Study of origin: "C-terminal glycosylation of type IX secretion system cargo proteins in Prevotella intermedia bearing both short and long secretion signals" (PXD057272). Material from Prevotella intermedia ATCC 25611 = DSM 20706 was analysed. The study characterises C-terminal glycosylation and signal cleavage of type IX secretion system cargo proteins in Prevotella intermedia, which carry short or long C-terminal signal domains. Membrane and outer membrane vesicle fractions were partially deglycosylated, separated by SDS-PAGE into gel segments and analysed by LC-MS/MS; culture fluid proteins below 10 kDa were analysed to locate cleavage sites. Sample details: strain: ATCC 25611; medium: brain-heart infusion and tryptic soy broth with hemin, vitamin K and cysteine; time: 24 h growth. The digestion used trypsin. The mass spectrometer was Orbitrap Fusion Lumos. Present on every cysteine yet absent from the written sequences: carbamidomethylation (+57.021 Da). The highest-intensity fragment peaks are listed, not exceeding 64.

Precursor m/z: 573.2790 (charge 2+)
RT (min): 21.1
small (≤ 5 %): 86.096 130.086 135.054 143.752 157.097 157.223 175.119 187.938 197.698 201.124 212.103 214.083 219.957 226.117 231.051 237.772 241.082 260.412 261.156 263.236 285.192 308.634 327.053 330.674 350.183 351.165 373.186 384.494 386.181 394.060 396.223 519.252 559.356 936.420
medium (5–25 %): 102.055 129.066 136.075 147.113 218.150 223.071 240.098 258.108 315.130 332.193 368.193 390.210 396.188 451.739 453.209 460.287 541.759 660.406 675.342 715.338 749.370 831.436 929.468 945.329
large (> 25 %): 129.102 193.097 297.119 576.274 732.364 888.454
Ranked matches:
* EQGVGVGETNR - firm, 99%
Theoretical neutral mass: 1144.5473 Da
Share of listed intensity explained: 61%
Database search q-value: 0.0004
Observed mass: 1144.543 Da
Residues whose order the peaks leave open: E1-Q2, T9-N10
Explained peaks:
y1: 175.119
y3: 390.210
y4: 519.252
y5: 576.274
y6: 675.342
y7: 732.364
y8: 831.436
y9: 888.454
b2: 258.108
b3: 315.130
y3-17: 373.186
y7-17: 715.338
b2-18: 240.098
b2-17: 241.082
b3-18: 297.119
b4-18: 396.188
b5-18: 453.209
a1: 102.055
internal GV-28: 129.102
internal GV: 157.097